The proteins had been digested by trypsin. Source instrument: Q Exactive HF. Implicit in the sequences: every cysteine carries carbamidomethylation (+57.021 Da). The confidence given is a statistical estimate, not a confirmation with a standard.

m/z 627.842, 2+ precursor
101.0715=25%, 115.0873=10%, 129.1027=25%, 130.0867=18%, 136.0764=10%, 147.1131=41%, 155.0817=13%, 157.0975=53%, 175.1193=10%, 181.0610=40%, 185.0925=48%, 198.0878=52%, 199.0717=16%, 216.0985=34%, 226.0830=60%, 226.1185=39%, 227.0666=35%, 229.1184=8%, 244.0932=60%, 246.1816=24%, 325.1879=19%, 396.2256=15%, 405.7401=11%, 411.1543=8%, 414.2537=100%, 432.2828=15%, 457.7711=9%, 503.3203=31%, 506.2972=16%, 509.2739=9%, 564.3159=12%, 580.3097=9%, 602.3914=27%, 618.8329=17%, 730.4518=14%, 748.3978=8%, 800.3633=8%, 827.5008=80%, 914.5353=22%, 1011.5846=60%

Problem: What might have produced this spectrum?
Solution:
1. QDPSPQVASVVK (99%)

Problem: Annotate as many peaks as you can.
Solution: y8++ (414.2537) | y8 (827.5008) | y10 (1011.5846) | b2-H2O (226.0830) | b2 (244.0932) | internal PS-CO (157.0975) | internal PS (185.0925) | y1 (147.1131) | internal PQ (226.1185) | b2-NH3 (227.0666) | a2 (216.0985) | y5 (503.3203) | y6 (602.3914) | a1 (101.0715) | y1-H2O (129.1027) | y2 (246.1816) | y9 (914.5353) | internal PQV (325.1879) | y1-NH3 (130.0867) | prec-H2O++ (618.8329) | y10++ (506.2972) | y4 (432.2828) | internal PQVA (396.2256) | y7 (730.4518) | y8-NH3++ (405.7401) | internal PSPQVA (580.3097) | y9++ (457.7711) | internal PSPQV (509.2739) | b4-NH3 (411.1543)

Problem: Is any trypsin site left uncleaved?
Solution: It has none.

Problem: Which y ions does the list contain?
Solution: y1, y2, y4, y5, y6, y7, y8, y9 and y10.